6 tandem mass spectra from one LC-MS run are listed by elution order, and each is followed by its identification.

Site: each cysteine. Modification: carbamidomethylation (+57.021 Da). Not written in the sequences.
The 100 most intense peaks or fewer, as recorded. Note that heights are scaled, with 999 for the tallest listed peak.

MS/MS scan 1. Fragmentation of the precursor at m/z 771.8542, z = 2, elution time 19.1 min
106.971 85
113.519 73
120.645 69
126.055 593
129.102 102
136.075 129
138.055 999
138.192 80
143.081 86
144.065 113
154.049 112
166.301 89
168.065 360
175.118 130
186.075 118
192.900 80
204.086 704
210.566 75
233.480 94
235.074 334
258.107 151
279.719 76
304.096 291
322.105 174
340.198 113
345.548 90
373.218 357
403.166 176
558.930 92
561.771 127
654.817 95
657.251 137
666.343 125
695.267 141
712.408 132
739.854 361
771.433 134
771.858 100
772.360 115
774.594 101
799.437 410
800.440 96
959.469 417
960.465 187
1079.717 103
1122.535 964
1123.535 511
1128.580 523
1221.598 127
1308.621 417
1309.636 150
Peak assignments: 136.075 (immonium Y), 175.118 (y1), 235.074 (b2), 258.107 (b3-CH4SO), 304.096 (b3-H2O), 322.105 (b3), 340.198 (internal PNK), 373.218 (y3), 403.166 (b4-H2O), 561.771 (y9++), 654.817 (y11++), 712.408 (y6), 739.854 (precursor-CH4SO++), 799.437 (y7), 800.440 (y7 13C), 959.469 (y8), 960.465 (y8 13C), 1122.535 (y9), 1123.535 (y9 13C), 1221.598 (y10), 1308.621 (y11)
Top hit: SM[+15.9949]SVYCSPNKPTR
Est. probability: 99%
Calculated monoisotopic mass: 1541.6966 Da
Precursor error: -1.8 ppm
Explained intensity: 50%

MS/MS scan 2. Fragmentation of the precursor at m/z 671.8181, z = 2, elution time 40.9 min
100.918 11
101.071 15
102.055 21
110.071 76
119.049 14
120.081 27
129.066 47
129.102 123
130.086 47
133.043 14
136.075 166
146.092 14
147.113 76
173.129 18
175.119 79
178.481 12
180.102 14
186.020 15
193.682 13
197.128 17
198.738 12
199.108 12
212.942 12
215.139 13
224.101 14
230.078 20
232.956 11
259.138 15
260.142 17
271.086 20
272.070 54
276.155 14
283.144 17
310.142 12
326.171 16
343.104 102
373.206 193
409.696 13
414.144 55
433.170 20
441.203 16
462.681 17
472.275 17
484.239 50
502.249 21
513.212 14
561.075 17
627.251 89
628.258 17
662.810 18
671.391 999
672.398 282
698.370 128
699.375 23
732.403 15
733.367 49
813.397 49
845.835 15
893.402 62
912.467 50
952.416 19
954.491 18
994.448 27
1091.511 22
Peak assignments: 101.071 (a1), 102.055 (immonium E), 129.102 (y1-H2O), 130.086 (y1-NH3), 133.043 (immonium C(cam)), 147.113 (y1), 197.128 (internal PV), 271.086 (b2-H2O), 272.070 (b2-NH3), 276.155 (y2), 326.171 (internal PVE), 343.104 (b3-NH3), 373.206 (y3), 414.144 (b4-NH3), 484.239 (y4-H2O), 502.249 (y4), 513.212 (b5-NH3), 627.251 (b6-H2O), 628.258 (b6-H2O 13C), 662.810 (precursor-H2O++), 698.370 (y6), 699.375 (y6 13C), 813.397 (y7), 912.467 (y8), 952.416 (b9-H2O)
Top hit: QCAAVDPVEPEK
Est. probability: 99%
Calculated monoisotopic mass: 1341.6235 Da
Precursor error: -1.4 ppm
Explained intensity: 36%

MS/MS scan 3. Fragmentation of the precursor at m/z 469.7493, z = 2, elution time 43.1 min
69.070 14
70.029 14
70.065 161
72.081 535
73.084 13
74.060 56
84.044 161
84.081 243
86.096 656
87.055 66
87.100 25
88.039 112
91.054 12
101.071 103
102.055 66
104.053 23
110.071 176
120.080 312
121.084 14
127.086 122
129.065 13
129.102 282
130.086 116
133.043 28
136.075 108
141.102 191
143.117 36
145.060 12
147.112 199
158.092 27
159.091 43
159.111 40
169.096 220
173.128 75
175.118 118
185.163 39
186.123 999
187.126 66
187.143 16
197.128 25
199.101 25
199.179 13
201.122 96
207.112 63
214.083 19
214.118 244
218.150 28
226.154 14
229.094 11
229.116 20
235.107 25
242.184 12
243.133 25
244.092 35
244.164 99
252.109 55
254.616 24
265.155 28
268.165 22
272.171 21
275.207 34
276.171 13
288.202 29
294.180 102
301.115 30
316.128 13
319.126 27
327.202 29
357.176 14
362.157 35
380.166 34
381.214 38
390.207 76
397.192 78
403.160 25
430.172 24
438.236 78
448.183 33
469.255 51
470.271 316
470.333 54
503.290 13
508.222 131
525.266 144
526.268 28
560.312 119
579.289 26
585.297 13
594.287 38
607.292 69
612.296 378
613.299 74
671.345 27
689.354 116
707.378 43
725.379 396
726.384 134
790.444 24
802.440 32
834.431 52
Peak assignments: 72.081 (immonium V), 73.084 (immonium V 13C), 84.081 (immonium K-NH3), 86.096 (immonium L/I), 87.055 (a1), 87.100 (immonium L/I 13C), 120.080 (immonium F), 121.084 (immonium F 13C), 129.102 (y1-H2O), 130.086 (y1-NH3), 145.060 (internal SG), 147.112 (y1), 173.128 (internal IS-CO), 186.123 (a2), 187.126 (a2 13C), 201.122 (internal IS), 207.112 (internal SF-CO), 214.118 (b2), 235.107 (internal SF), 276.171 (y2-H2O), 294.180 (y2), 327.202 (b3), 381.214 (y3), 438.236 (y4), 525.266 (y5), 526.268 (y5 13C), 594.287 (y6-H2O), 612.296 (y6), 613.299 (y6 13C), 725.379 (y7), 726.384 (y7 13C)
Top hit: NVISSGSFK
Est. probability: 99%
Calculated monoisotopic mass: 937.4869 Da
Precursor error: -3.0 ppm
Explained intensity: 58%

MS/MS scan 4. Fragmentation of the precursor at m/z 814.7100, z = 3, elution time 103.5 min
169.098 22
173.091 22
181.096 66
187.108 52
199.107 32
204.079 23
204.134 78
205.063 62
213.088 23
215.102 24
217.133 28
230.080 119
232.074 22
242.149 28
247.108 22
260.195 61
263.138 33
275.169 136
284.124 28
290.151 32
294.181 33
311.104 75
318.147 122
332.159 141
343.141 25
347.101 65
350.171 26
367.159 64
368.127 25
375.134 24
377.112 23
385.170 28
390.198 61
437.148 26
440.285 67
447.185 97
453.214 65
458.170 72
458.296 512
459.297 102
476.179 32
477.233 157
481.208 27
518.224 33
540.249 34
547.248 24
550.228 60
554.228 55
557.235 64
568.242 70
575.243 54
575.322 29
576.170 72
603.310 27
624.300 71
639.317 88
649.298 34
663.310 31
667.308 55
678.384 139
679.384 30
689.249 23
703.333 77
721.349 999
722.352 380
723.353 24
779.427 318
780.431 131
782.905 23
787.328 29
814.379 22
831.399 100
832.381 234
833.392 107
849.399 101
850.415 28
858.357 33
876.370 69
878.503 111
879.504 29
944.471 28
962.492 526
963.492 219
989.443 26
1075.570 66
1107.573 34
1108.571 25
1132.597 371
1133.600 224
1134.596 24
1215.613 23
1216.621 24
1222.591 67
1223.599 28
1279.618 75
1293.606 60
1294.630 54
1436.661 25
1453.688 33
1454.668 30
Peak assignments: 187.108 (a2), 215.102 (b2), 260.195 (y2), 347.101 (internal CAD), 375.134 (b3), 377.112 (internal DCT), 440.285 (y4-H2O), 458.170 (b4-H2O), 458.296 (y4), 459.297 (y4 13C), 476.179 (b4), 547.248 (a5), 557.235 (b5-H2O), 575.243 (b5), 678.384 (y6), 679.384 (y6 13C), 779.427 (y7), 780.431 (y7 13C), 787.328 (b7-H2O), 858.357 (b8-H2O), 876.370 (b8), 878.503 (y8), 879.504 (y8 13C), 989.443 (b9), 1107.573 (y10), 1108.571 (y10 13C), 1222.591 (y11), 1223.599 (y11 13C), 1293.606 (y12), 1436.661 (y13-NH3), 1453.688 (y13)
Top hit: VDCTVETALCADNDVTGYPTIK
Est. probability: 99%
Calculated monoisotopic mass: 2441.1090 Da
Precursor error: -0.4 ppm
Explained intensity: 28%

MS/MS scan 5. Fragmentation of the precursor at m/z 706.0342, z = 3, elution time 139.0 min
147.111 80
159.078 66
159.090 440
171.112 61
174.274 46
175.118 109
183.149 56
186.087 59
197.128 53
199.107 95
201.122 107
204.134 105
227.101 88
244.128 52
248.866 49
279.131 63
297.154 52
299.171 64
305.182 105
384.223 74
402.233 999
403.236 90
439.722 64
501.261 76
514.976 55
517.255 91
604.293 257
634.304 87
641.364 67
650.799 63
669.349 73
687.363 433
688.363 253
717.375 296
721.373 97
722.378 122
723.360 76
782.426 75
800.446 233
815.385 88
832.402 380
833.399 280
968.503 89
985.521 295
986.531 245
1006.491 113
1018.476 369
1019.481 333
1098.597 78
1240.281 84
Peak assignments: 147.111 (y1), 159.090 (immonium W), 171.112 (internal GL), 186.087 (internal GQ), 199.107 (internal PT), 201.122 (internal LS), 204.134 (y2), 244.128 (internal KD), 299.171 (internal LGQ), 305.182 (y3), 384.223 (y4-H2O), 402.233 (y4), 403.236 (y4 13C), 501.261 (b5), 517.255 (y5), 604.293 (y6), 669.349 (b7-H2O), 687.363 (b7), 688.363 (b7 13C), 717.375 (y7), 782.426 (b8-H2O), 800.446 (b8), 815.385 (y8-NH3), 832.402 (y8), 833.399 (y8 13C), 968.503 (b10-NH3), 985.521 (b10), 986.531 (b10 13C), 1018.476 (y9), 1019.481 (y9 13C), 1098.597 (b11)
Top hit: SGLKDSVLGQIWDLSDPTGK
Est. probability: 99%
Calculated monoisotopic mass: 2115.0848 Da
Precursor error: -1.9 ppm
Explained intensity: 82%

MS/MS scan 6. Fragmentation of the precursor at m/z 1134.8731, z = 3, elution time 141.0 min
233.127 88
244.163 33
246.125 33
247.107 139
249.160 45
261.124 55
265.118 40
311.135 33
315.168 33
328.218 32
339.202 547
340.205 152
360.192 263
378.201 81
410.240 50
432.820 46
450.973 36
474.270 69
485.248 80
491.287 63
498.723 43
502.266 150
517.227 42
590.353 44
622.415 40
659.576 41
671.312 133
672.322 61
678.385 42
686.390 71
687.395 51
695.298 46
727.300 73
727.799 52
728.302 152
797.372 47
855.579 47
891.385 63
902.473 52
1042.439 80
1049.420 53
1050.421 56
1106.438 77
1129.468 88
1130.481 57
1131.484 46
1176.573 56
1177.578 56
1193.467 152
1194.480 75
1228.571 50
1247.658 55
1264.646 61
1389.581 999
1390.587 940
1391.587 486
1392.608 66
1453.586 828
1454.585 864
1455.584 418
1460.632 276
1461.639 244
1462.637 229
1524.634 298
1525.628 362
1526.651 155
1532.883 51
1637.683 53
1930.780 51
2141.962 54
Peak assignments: 247.107 (b2-H2O), 265.118 (b2), 339.202 (internal PLQ), 340.205 (internal PLQ 13C), 360.192 (b3-H2O), 378.201 (b3), 410.240 (internal APLQ), 485.248 (y3), 491.287 (b4), 502.266 (internal PLQY), 590.353 (b5), 671.312 (y5), 686.390 (internal PLQYLA), 687.395 (internal PLQYLA 13C), 695.298 (y12-CH4SO++), 727.300 (y12++), 727.799 (y12++ 13C), 1042.439 (y9-CH4SO), 1049.420 (y8), 1050.421 (y8 13C), 1106.438 (y9), 1129.468 (y10-CH4SO), 1130.481 (y10-CH4SO 13C), 1131.484 (y10-CH4SO 13C2), 1193.467 (y10), 1194.480 (y10 13C), 1264.646 (b13), 1389.581 (y12-CH4SO), 1390.587 (y12-CH4SO 13C), 1391.587 (y12-CH4SO 13C2), 1453.586 (y12), 1454.585 (y12 13C), 1455.584 (y12 13C2), 1460.632 (y13-CH4SO), 1461.639 (y13-CH4SO 13C), 1462.637 (y13-CH4SO 13C2), 1524.634 (y13), 1525.628 (y13 13C), 1637.683 (y14)
Top hit: YTIIVSATASDAAPLQYLAPYSGCAM[+15.9949]GEYFR
Est. probability: 90%
Calculated monoisotopic mass: 3401.5948 Da
Precursor error: +0.8 ppm
Explained intensity: 84%

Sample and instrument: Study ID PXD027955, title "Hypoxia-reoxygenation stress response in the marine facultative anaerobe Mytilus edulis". The specimen is from Mytilus edulis. Recorded for this sample: material: digestive gland mitochondria; extract: phosphoprotein enrichment; treatment: normoxic control. Proteins were subjected to digestion with trypsin. Run on Q Exactive.